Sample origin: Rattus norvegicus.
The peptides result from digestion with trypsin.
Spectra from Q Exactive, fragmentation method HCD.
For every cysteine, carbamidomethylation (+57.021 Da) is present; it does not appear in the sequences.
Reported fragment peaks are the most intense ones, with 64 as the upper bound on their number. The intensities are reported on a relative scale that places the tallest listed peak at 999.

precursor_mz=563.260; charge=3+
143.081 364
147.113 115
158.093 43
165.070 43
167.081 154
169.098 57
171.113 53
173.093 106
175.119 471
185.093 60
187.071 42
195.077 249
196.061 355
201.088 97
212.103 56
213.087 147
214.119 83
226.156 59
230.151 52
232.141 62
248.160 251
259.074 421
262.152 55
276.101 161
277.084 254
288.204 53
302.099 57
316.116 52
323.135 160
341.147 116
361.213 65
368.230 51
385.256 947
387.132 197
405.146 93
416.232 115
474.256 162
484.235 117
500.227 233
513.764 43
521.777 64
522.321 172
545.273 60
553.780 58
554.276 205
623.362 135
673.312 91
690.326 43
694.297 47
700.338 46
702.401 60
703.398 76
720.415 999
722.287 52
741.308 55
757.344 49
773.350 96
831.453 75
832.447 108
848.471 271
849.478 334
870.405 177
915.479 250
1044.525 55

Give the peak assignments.
143.081 = b2, 147.113 = y1, 214.119 = b3, 230.151 = y2-H2O, 248.160 = y2, 474.256 = y4, 513.764 = y9-H2O²⁺, 673.312 = y12²⁺, 690.326 = y6, 773.350 = y14²⁺, 915.479 = y8, 1044.525 = y9

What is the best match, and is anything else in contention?
1) AAAEDGEEPKSEPETK (0.99)

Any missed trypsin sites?
1 altogether: after K10.

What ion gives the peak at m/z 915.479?
The ion observed at m/z 915.479 is y8. It represents the last 8 residues (PKSEPETK), charge 1+.

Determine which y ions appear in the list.
y1, y2, y4, y6, y8, y9, y12 and y14.

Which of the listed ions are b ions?
b2 and b3.